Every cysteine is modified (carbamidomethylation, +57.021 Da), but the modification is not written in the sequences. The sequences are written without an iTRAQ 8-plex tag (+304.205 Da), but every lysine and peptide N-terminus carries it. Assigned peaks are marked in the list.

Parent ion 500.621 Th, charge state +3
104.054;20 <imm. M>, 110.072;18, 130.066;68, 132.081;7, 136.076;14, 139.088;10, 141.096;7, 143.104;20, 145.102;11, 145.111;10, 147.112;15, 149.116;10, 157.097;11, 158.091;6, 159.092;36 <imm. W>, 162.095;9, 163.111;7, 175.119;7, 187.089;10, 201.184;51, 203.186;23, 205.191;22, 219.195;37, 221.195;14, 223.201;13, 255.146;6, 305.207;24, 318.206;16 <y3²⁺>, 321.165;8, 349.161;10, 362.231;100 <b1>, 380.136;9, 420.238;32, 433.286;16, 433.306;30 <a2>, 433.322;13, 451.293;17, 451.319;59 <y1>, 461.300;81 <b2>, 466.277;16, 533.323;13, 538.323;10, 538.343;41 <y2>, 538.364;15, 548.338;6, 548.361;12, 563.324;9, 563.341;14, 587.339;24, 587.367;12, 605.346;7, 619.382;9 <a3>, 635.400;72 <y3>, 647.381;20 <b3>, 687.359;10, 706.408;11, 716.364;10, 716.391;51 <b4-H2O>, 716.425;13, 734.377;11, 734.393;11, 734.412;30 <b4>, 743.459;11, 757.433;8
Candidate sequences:
* GVWSMPSK	99%
Elemental formula: C54[13C]14H110N16[15N]2O17S; Bond coverage: 7 of 7; Protein match: Palmitoyl-protein thioesterase ABHD10, mitochondrial (ABHD10, A0ABI7XEW4); Protein positions: 270-277; Taxon: Felis catus

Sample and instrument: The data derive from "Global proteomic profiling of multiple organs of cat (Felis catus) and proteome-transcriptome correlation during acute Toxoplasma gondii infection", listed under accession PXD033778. The analysed material came from Felis catus. The sample: time: 7 days post-infection. Digested with trypsin. Run on TripleTOF 5600.